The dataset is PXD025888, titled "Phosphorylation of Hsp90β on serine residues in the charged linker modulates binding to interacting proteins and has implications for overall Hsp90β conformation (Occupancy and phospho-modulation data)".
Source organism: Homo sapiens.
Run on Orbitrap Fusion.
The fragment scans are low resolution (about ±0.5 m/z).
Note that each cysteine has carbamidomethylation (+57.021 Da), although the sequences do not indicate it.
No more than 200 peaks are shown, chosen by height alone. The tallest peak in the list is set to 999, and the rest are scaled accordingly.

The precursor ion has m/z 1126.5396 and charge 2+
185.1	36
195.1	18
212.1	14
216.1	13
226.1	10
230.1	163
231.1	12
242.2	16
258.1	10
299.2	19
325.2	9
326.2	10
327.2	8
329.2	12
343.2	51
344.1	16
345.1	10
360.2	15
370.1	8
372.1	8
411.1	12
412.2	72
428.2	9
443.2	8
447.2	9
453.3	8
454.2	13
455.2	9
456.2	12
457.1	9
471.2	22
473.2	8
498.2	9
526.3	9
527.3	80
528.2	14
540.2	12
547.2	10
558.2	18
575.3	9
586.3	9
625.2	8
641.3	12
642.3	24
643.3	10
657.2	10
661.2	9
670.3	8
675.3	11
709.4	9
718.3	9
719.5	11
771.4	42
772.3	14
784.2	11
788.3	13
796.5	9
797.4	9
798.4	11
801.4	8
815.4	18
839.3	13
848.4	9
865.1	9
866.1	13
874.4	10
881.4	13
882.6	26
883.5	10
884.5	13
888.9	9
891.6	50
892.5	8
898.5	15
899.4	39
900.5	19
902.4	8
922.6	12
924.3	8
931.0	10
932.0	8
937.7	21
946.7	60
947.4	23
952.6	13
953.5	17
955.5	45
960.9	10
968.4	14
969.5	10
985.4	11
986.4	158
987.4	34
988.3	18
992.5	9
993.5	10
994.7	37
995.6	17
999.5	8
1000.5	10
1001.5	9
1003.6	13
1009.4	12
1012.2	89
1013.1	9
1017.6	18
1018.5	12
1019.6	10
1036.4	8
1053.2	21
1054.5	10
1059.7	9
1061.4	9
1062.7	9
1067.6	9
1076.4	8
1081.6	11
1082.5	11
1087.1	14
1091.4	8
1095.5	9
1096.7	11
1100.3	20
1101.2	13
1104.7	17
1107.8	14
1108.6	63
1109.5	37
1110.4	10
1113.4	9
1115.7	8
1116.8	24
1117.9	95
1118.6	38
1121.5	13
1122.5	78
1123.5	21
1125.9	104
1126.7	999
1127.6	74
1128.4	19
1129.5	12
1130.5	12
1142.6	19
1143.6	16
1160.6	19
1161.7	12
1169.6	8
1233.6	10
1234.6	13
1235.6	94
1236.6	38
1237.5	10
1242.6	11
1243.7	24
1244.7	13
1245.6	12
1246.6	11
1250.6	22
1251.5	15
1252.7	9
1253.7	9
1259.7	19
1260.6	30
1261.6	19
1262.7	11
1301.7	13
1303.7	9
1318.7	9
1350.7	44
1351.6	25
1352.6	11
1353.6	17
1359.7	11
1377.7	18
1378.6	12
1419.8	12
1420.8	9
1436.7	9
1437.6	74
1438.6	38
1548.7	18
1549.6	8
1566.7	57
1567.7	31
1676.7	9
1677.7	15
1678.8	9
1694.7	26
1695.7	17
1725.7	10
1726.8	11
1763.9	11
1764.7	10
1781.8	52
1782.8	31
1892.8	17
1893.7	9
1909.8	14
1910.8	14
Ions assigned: 185.1 y1+ | 299.2 y2+ | 412.2 y3+ | 527.3 y4+ | 642.3 y5+ | 771.4 y6+ | 899.4 y7+ | 986.4 y8+ | 1122.5 y9+ | 1235.6 y10+ | 1350.7 y11+ | 1437.6 y12+ | 1566.7 y13+ | 1694.7 y14+ | 1781.8 y15+ | 891.6 y15++ | 1909.8 y16+ | 955.5 y16++ | 1012.2 y17++ | 230.1 b2+ | 343.2 b3+ | 471.2 b4+ | 558.2 b5+ | 815.4 b7+ | 902.4 b8+ | 1017.6 b9+ | 1130.5 b10+ | 1353.6 b12+ | 1725.7 b15+ | 625.2 y5-NH3+ | 881.4 y7-H2O+ | 1419.8 y12-H2O+ | 1676.7 y14-H2O+ | 1763.9 y15-H2O+ | 1892.8 y16-NH3+ | 212.1 b2-H2O+ | 325.2 b3-H2O+ | 326.2 b3-NH3+ | 453.3 b4-H2O+ | 454.2 b4-NH3+ | 540.2 b5-H2O+ | 798.4 b7-NH3+ | 884.5 b8-H2O+ | 999.5 b9-H2O+ | 1000.5 b9-NH3+ | 443.2 a4+ | 874.4 a8+ | 1117.9 p-H2O++ | 528.2 y4+ iso1 | 643.3 y5+ iso1 | 772.3 y6+ iso1 | 900.5 y7+ iso1 | 987.4 y8+ iso1 | 1018.5 b9+ iso1 | 1123.5 y9+ iso1 | 1236.6 y10+ iso1 | 1351.6 y11+ iso1 | 1420.8 y12-H2O+ iso1 | 1438.6 y12+ iso1 | 1567.7 y13+ iso1 | 1695.7 y14+ iso1 | 1726.8 b15+ iso1 | 1764.7 y15-H2O+ iso1 | 1782.8 y15+ iso1 | 1893.7 y16-NH3+ iso1 | 1910.8 y16+ iso1
ID: TQIQSQESDLK[+8.0142]SQEDDLNR[+10.0083] (prob. 0.99)
Error: -1.6 ppm; Backbone bonds with an ion: 17 of 18; Source protein: Epidermal growth factor receptor substrate 15-like 1 (EPS15L1, Q9UBC2); Position in protein: 482-500; Precursor neutral mass: 2251.065 Da